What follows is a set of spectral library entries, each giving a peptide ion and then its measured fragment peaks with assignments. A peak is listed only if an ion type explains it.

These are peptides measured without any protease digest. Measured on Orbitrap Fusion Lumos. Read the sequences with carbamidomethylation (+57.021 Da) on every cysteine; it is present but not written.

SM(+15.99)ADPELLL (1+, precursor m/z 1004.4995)
227.175	10	y2-H2O
235.074	88	b2
245.186	14	y2
306.110	30	b3
357.139	37	b4-CH4SO
403.127	22	b4-H2O
421.137	100	b4
566.352	16	y5-H2O
584.364	41	y5
647.233	62	b6
696.319	18	b7-CH4SO
760.316	74	b7
Assignment confidence: 99%